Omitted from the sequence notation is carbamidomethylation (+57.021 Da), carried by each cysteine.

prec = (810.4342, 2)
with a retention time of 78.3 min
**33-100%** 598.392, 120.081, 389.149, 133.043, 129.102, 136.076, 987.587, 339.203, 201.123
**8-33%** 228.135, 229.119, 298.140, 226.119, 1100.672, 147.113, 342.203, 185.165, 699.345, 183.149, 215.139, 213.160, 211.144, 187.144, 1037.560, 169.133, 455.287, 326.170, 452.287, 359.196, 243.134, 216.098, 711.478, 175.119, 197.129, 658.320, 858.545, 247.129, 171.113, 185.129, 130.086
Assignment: DLCMIEFIPQLIK (very strong)
PTMs: only the fixed ones
Calculated monoisotopic mass: 1618.8463 Da
Matched intensity: 64%
Bonds covered: 8 of 12
Precursor neutral mass: 1618.854 Da
Order taken from the database: D1-L2, P9-I12
Ions assigned: 120.081 is F immonium, 129.102 is y1-H2O, 130.086 is y1-NH3, 133.043 is C(cam) immonium, 147.113 is y1, 183.149 is int IP-CO, 201.123 is a2, 211.144 is int IP, 215.139 is int IE-CO, 226.119 is int PQ, 229.119 is b2, 243.134 is int IE, 339.203 is int IPQ, 389.149 is b3, 452.287 is int IPQL, 598.392 is y5, 711.478 is y6, 858.545 is y7, 987.587 is y8, 1100.672 is y9

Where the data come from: The proteins had been digested by trypsin. The fragmentation method was HCD, and the measurements were made on Orbitrap Exploris 480.